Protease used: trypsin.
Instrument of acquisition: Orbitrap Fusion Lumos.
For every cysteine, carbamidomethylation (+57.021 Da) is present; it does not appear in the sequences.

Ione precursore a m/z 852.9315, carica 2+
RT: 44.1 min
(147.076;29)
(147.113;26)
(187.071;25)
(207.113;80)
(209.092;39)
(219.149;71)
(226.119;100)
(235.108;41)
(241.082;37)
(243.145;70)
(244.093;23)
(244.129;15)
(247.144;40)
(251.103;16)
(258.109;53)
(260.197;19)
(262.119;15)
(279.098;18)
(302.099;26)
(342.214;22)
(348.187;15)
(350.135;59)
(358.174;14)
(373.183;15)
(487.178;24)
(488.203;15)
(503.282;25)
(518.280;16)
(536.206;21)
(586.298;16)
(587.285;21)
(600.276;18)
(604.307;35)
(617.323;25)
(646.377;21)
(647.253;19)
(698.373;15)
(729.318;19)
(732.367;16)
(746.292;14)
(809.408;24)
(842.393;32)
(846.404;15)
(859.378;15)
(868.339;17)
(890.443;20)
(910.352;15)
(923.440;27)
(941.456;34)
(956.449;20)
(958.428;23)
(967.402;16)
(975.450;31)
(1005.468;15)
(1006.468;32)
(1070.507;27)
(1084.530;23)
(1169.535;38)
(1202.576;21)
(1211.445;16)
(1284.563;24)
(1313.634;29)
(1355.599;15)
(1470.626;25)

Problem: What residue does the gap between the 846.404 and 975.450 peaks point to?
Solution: They sit 129.046 apart, and that matches glutamate (E) (residue mass 129.043).

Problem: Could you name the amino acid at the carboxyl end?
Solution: Q, glutamine.

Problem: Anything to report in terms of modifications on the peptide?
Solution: No.

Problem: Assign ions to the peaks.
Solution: 147.076 y1, 503.282 y4, 617.323 y5, 247.144 b2, 604.307 b5, 732.367 b6, 846.404 b7, 975.450 b8, 1202.576 b10, 258.109 y2-H2O, 1084.530 y9-NH3, 600.276 y10-NH3++, 586.298 b5-H2O, 587.285 b5-NH3, 958.428 b8-NH3, 1313.634 b11-NH3, 219.149 a2, 342.214 int. NKV, 358.174 int. NKD, 487.178 int. DQNE

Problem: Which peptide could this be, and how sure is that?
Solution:
1. VFNKDQNEINKVEQ, 99%
Likely also present: YADADYDEDKEEIK (2+, m/z 852.37): 147.113 y1, 235.108 b2, 260.197 y2, 350.135 b3, 518.280 y4, 646.377 y5, 890.443 y7, 1005.468 y8